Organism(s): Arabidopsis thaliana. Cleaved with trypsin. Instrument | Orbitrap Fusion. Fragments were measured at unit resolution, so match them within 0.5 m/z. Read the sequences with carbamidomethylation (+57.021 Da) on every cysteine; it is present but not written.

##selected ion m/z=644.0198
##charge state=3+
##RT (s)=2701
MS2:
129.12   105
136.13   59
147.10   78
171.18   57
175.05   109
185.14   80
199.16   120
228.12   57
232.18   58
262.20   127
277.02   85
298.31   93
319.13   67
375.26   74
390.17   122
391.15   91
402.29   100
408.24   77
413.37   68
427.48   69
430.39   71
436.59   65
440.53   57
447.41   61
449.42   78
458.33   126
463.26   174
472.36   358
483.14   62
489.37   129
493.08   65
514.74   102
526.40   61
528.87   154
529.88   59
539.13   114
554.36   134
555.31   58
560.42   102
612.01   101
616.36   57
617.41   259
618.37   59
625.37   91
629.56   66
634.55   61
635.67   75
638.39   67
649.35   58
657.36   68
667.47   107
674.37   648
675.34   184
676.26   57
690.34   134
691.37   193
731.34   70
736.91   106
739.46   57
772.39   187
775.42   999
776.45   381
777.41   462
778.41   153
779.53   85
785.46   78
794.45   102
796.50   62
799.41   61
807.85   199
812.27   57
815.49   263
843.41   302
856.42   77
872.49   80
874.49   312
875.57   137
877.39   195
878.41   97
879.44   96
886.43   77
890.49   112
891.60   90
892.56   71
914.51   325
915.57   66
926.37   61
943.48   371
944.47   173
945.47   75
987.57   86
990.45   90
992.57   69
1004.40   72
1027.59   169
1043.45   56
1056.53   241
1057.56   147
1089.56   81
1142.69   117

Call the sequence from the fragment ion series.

The precursor has m/z 644.0198 and charge 3+, which gives a neutral mass of 1929.038 Da.

y ions in order from the C-terminus, measured from water plus a proton (19.018):
y1 175.05: +156.03 = R
y2 232.18: +57.13 = G
y4 402.29: +170.11 = maybe A + V, or G + L/I; order not shown
y5 489.37: +87.08 = S
y6 560.42: +71.05 = A
y7 617.41: +56.99 = G
y8 674.37: +56.96 = G
y9 775.42: +101.05 = T
y10 874.49: +99.07 = V
y11 987.57: +113.08 = L/I
Remainder from the last y ion to MH+: 942.47 = an unresolved gap

b ladder, read from the N-terminal end, beginning with a proton (1.007):
b2 277.02: +276.01 = maybe E + F, or E + M(+15.99), or L/I + Y; order not shown
b3 390.17: +113.15 = L/I
b? 785.46: +395.29 = an unresolved gap
b? 872.49: +87.03 = S
b? 943.48: +70.99 = A
b? 1056.53: +113.05 = L/I

Sequence with mass gaps: (276.01 Da)L(395.29 Da)SALVTGGAS(170.11 Da)GR. I and L are not distinguished.

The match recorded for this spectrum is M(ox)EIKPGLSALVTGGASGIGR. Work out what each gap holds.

M(ox)E accounts for the 276.01 gap (calc. 276.078).
KPGL accounts for the 395.29 gap (calc. 395.253).
GI accounts for the 170.11 gap (calc. 170.106).
Peptide mass: 1929.035 Da (calculated).

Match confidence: 99%
Assignments:
175.05 → y1
232.18 → y2
402.29 → y4
489.37 → y5
560.42 → y6
617.41 → y7
674.37 → y8
775.42 → y9
874.49 → y10
987.57 → y11
277.02 → b2
390.17 → b3
785.46 → b7
872.49 → b8
943.48 → b9
472.36 → b9++
1056.53 → b10
528.87 → b10++
618.37 → y7 M+1
675.34 → y8 M+1
776.45 → y9 M+1
875.57 → y10 M+1
944.47 → b9 M+1
1057.56 → b10 M+1